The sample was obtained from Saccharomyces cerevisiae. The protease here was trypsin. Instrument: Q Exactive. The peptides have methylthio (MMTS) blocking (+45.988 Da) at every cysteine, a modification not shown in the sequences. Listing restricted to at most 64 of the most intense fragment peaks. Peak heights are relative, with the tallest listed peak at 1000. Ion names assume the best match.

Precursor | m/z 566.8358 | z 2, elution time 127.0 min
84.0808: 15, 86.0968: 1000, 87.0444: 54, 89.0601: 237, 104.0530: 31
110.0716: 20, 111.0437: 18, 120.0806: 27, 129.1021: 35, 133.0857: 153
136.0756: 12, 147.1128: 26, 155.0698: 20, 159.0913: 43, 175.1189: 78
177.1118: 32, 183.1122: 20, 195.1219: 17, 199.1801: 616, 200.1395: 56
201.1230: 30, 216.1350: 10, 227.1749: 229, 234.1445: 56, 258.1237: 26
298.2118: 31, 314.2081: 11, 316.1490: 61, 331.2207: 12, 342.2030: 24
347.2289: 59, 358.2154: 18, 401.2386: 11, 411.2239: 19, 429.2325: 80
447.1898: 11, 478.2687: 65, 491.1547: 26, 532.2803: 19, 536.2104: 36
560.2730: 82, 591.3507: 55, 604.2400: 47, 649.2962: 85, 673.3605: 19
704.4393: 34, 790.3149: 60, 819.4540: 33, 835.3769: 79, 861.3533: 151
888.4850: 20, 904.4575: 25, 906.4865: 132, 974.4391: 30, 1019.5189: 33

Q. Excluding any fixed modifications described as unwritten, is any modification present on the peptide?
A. None.

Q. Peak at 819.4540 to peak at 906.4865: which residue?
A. A difference of 87.0325 is observed; it matches serine (S), residue mass 87.0320.

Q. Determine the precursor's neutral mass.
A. The value is 1131.657 Da, the product of (m/z − 1.00728) and 2.

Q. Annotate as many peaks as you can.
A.
147.1128 → y1 +K
234.1445 → y2 +S
347.2289 → y3 +I
478.2687 → y4 +M
591.3507 → y5 +I
704.4393 → y6 +I
819.4540 → y7 +D
906.4865 → y8 +S
227.1749 → b2 +LL
314.2081 → b3 +S
429.2325 → b4 +D
129.1021 → y1-H2O
216.1350 → y2-H2O
888.4850 → y8-H2O
411.2239 → b4-H2O
199.1801 → a2
401.2386 → a4
183.1122 → internal-LS-H2O
201.1230 → internal-LS
316.1490 → internal-LSD
342.2030 → internal-DII
358.2154 → internal-IIM
84.0808 → imm K-NH3
86.0968 → imm L/I
104.0530 → imm M

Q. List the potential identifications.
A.
  LLSDIIMISK: secure, 99%

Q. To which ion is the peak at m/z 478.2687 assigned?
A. The annotation at m/z 478.2687 is y4, which stands for the last 4 residues (MISK), charge 1+.

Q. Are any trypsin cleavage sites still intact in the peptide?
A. No site was missed.